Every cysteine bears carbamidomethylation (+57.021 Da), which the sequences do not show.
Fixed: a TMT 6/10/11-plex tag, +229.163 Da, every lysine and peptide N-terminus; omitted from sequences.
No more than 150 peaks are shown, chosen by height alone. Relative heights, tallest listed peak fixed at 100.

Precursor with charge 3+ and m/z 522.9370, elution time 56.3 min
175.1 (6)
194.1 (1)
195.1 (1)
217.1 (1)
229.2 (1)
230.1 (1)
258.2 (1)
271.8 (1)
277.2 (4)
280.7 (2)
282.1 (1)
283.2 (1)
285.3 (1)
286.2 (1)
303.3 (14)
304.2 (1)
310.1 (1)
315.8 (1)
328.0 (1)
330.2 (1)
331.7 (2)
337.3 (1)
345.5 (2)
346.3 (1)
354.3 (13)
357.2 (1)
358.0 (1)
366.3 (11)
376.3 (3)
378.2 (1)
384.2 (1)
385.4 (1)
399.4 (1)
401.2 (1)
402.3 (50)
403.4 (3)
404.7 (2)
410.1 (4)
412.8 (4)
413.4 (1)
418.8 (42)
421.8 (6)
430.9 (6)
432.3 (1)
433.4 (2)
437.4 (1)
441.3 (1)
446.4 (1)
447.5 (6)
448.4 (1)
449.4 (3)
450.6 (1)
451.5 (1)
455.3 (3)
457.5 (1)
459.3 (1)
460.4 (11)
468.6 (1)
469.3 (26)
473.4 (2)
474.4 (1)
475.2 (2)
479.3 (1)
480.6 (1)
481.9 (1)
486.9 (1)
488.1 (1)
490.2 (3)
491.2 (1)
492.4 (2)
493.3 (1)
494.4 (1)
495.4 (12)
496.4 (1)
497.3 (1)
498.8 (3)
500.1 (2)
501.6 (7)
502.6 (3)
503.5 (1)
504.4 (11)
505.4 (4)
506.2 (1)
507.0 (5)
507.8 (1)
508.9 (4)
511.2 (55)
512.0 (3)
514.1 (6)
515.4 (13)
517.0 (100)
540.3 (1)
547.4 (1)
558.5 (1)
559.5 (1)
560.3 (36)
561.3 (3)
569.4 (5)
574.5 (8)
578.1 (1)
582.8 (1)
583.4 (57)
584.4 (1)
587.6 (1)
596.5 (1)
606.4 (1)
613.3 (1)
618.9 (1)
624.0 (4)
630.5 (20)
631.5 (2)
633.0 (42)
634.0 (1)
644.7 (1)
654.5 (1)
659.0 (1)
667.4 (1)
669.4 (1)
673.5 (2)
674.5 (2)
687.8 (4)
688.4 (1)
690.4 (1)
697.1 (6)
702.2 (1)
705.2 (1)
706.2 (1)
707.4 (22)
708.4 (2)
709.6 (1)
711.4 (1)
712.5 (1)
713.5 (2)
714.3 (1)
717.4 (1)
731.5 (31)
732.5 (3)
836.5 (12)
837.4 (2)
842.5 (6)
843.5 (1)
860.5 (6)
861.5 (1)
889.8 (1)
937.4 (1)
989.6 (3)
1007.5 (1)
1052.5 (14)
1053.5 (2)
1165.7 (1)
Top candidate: DSQFETDIVQR (99%)
Formula: C64[13C]4H108N17[15N]O24; Error: +0.2 ppm; Matched intensity: 73%; Cleavages seen: 8 of 10; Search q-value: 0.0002; Protein match: A-kinase anchor protein 9 (AKAP9, Q99996); Location: 411-421; Species: Homo sapiens; Measured neutral mass: 1565.789 Da
Marked peaks: 175.1 (y1) | 303.3 (y2) | 402.3 (y3) | 515.4 (y4) | 630.5 (y5) | 731.5 (y6) | 366.3 (y6^2) | 860.5 (y7) | 430.9 (y7^2) | 504.4 (y8^2) | 560.3 (b3) | 707.4 (b4) | 354.3 (b4^2) | 836.5 (b5) | 418.8 (b5^2) | 469.3 (b6^2) | 1052.5 (b7) | 583.4 (b8^2) | 633.0 (b9^2) | 697.1 (b10^2) | 713.5 (y6-18) | 842.5 (y7-18) | 421.8 (y7-18^2) | 989.6 (y8-18) | 495.4 (y8-18^2) | 460.4 (b6-18^2) | 574.5 (b8-18^2) | 624.0 (b9-18^2) | 517.0 (parent-18^3) | 403.4 (y3 M+1) | 561.3 (b3 M+1) | 631.5 (y5 M+1) | 708.4 (b4 M+1) | 714.3 (y6-18 M+1) | 732.5 (y6 M+1) | 837.4 (b5 M+1) | 843.5 (y7-18 M+1) | 861.5 (y7 M+1) | 1053.5 (b7 M+1)

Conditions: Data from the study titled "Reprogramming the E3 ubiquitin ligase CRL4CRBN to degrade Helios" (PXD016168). The sample was sourced from Homo sapiens. Sample conditions: run type: fraction series; strain: Jurkat; material: cells; health: T-cell acute lymphoblastic leukemia cell line; time: 4 hours; tmt channels: vehicle (DMSO) x3, ALV1 1 µM, ALV2 1 µM; fraction: 16. Enzyme: trypsin. Setup: Orbitrap Fusion Lumos, CID. MS2 resolution: low (0.5 m/z tolerance).